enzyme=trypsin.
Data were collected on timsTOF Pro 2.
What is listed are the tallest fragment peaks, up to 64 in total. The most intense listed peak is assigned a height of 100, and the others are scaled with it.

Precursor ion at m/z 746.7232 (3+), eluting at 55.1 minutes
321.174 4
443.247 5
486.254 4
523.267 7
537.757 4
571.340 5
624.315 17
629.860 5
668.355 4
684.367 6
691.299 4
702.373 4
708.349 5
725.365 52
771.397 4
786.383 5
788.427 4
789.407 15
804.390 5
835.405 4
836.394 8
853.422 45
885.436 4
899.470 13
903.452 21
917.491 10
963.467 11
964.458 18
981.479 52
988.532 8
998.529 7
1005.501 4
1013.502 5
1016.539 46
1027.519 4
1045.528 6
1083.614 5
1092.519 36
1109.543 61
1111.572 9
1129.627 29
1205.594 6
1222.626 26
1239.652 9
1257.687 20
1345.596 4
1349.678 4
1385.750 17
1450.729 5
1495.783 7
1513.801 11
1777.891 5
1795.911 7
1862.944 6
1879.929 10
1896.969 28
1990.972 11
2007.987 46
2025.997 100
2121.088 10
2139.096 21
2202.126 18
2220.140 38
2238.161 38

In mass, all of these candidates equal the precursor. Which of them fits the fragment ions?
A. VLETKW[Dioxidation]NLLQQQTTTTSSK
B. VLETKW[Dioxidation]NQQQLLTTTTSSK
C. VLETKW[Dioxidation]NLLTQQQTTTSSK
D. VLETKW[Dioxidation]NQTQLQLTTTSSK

Which one? A, VLETKW[Dioxidation]NLLQQQTTTTSSK. b and y ion matches: 23 for A, 15 for B, 17 for C and 13 for D.

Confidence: 0.90
Ions assigned: {"321.174": "y3", "523.267": "y5", "624.315": "y6", "725.365": "y7", "853.422": "y8", "981.479": "y9", "1109.543": "y10", "1222.626": "y11", "668.355": "y12++", "1795.911": "y15", "1896.969": "y16", "2025.997": "y17", "1013.502": "y17++", "2139.096": "y18", "443.247": "b4", "571.340": "b5", "789.407": "b6", "903.452": "b7", "1016.539": "b8", "1129.627": "b9", "1257.687": "b10", "1385.750": "b11", "1513.801": "b12", "708.349": "y7-NH3", "835.405": "y8-H2O", "836.394": "y8-NH3", "963.467": "y9-H2O", "964.458": "y9-NH3", "1092.519": "y10-NH3", "1205.594": "y11-NH3", "1777.891": "y15-H2O", "1879.929": "y16-NH3", "2007.987": "y17-H2O", "2121.088": "y18-H2O", "771.397": "b6-H2O", "885.436": "b7-H2O", "998.529": "b8-H2O", "1239.652": "b10-H2O", "684.367": "b11-H2O++", "1495.783": "b12-H2O", "2238.161": "prec"}